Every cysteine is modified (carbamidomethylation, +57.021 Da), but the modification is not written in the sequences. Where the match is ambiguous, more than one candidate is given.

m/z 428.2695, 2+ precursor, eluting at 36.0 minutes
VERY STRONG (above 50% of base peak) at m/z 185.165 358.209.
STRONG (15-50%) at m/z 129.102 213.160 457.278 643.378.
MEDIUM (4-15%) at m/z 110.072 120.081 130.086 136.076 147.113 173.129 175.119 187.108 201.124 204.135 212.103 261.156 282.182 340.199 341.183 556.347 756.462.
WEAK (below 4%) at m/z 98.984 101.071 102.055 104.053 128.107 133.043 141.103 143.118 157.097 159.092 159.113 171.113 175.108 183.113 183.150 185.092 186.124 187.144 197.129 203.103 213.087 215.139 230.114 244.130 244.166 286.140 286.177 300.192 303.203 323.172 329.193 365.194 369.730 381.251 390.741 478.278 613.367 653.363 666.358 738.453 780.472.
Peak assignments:
y1+ 147.113
y2+ 261.156
y3+ 358.209
y4+ 457.278
y5+ 556.347
y6+ 643.378
y7+ 756.462
b2+ 213.160
b3+ 300.192
y1-H2O+ 129.102
y1-NH3+ 130.086
y2-NH3+ 244.130
y3-H2O+ 340.199
y3-NH3+ 341.183
y7-H2O+ 738.453
y7-H2O++ 369.730
b3-H2O+ 282.182
b4-H2O+ 381.251
a2+ 185.165
SV-CO internal 159.113
LS-CO internal 173.129
LS-H2O internal 183.113
SV internal 187.108
VP internal 197.129
LS internal 201.124
PN internal 212.103
SVV internal 286.177
Best hit: VLSVVPNK
Probability: 99%
Lower-ranked matches: nothing close
Mods: none; Theoretical neutral mass: 854.5226 Da; Mass error: +2.2 ppm; Explained intensity: 79%; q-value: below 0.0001; Neutral mass: 854.524 Da

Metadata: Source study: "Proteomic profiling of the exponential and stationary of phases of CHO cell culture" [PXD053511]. The sample originates from Cricetulus griseus. Sample details: strain: CHO-K1GS (non-antibody producing); material: cell pellet; medium: CD FortiCHO with 4 mM L-glutamine; treatment: cycloheximide before harvest; dose: 100 µg/ml for 5 min; time: 96 h (exponential phase). The protease here was trypsin. Recorded with HCD fragmentation (instrument: Orbitrap Eclipse).